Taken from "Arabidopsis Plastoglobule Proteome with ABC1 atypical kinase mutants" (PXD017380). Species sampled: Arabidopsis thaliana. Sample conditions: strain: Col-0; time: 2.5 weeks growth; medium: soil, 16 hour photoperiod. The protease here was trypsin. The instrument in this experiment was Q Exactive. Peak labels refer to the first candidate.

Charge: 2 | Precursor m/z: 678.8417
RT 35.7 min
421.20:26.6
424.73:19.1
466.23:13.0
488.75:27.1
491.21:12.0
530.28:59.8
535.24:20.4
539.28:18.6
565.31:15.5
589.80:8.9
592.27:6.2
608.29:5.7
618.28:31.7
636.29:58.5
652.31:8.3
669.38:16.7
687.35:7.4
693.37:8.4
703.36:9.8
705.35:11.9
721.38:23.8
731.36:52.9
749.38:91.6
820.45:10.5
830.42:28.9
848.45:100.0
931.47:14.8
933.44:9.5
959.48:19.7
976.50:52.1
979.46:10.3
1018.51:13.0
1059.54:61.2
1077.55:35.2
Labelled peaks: 848.45 -> b7; 749.38 -> b6; 1059.54 -> b9-H2O; 530.28 -> b9-H2O^2+; 636.29 -> b5; 731.36 -> b6-H2O; 976.50 -> b8; 1077.55 -> b9; 618.28 -> b5-H2O; 830.42 -> b7-H2O; 488.75 -> b8^2+; 421.20 -> b3; 721.38 -> y6; 535.24 -> b4; 959.48 -> b8-NH3; 424.73 -> b7^2+; 539.28 -> b9^2+; 820.45 -> a7; 608.29 -> a5
Interpretation: PWHNTIVQTFN (0.99)
Molecular formula: C63H89N17O17 | Monoisotopic mass: 1355.6622 Da | Error: +4.9 ppm | Backbone bonds with an ion: 7 of 10 | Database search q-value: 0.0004 | Precursor neutral mass: 1355.669 Da | Specificity: one end was not made by the enzyme | Order not shown by the fragments: P1-H3, F10-N11